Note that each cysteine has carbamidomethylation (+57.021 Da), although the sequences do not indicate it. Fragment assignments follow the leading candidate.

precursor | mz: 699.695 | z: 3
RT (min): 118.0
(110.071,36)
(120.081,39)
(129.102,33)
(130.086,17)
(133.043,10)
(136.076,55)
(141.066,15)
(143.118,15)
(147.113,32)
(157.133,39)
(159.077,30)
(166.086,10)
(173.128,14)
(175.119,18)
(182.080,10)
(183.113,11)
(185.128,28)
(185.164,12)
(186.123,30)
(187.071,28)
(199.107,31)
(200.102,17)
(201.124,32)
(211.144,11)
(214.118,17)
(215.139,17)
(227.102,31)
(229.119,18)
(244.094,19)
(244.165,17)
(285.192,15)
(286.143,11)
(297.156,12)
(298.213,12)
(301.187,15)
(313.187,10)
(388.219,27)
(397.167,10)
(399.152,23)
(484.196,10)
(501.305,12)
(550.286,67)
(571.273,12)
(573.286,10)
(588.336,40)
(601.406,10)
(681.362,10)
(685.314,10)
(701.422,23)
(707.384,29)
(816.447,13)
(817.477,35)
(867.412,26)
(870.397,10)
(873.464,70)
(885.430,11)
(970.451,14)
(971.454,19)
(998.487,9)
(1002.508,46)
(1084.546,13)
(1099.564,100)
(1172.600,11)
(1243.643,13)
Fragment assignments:
- 147.113: y1 +K
- 244.165: y2 +P
- 301.187: y3 +G
- 388.219: y4 +S
- 501.305: y5 +I
- 588.336: y6 +S
- 701.422: y7 +I
- 816.447: y8 +D
- 873.464: y9 +G
- 1002.508: y10 +E
- 1099.564: y11 +P
- 550.286: y11(2+)
- 187.071: b2 +GE
- 244.094: b3 +G
- 571.273: b6 +LDV
- 685.314: b7 +N
- 885.430: b9 +VT
- 129.102: y1-H2O
- 130.086: y1-NH3
- 867.412: b9-H2O
- 159.077: a2
- 173.128: int. VT-CO
- 183.113: int. VT-H2O
- 186.123: int. VN-CO
- 199.107: int. PE-CO
- 201.124: int. VT
- 211.144: int. LP
- 214.118: int. VN
- 215.139: int. TL
- 227.102: int. PE
- 229.119: int. LD
- 313.187: int. VNV
- 399.152: int. PEGD
First choice: GEGLDVNVTLPEGDISISGPK
Match confidence: 99%
Could also be: n/a
Modifications: none; Chemical formula: C90H149N23O34; Intensity explained: 62%; Backbone bonds with an ion: 16 of 20; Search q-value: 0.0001; Protein match: AHNAK nucleoprotein (Ahnak, E9Q616); Position in protein: 644-664; Taxon: Mus musculus; Measured neutral mass: 2096.063 Da

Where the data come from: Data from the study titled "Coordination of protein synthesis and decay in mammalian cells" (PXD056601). Species: Mus musculus. The proteins had been digested by trypsin. How were the spectra acquired? On Orbitrap Exploris 480, using HCD.